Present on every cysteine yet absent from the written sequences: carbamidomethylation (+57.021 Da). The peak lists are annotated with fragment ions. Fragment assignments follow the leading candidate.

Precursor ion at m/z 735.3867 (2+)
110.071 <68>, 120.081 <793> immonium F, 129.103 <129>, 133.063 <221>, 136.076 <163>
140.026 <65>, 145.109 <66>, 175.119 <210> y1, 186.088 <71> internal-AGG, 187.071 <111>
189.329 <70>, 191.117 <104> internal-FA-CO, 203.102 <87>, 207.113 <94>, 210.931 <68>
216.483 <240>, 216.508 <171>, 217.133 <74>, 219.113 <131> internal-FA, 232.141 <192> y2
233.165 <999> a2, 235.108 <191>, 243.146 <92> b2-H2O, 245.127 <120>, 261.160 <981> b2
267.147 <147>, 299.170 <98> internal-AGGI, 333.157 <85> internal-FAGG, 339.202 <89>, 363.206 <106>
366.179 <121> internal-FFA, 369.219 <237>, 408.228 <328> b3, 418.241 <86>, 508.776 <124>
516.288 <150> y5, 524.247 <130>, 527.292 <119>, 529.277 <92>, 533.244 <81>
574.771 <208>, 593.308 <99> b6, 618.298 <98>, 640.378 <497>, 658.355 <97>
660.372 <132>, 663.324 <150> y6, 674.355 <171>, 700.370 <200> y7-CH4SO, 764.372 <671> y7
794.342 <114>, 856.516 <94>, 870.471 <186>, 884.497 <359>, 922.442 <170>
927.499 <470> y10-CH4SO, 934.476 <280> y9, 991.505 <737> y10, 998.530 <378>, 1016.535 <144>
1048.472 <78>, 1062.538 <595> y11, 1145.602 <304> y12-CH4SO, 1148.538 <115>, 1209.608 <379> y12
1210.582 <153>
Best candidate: IFFAGGITM(+15.99)GNIGR
Posterior probability: 0.99
Could also be: n/a
Chemical formula: C66H104N18O18S
Monoisotopic mass: 1468.7497 Da
Mass error: +6.2 ppm
Intensity explained: 57%
Bonds covered: 10 of 13
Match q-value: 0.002
Protein: Insulin-induced gene 2 protein (INSIG2, Q9Y5U4)
Residues: 195-208
Organism: Homo sapiens
Neutral mass: 1468.759 Da
Specificity: one end was not made by the enzyme

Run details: organism=Homo sapiens. The protease used was trypsin. Fragmentation by HCD; spectra measured on Q Exactive.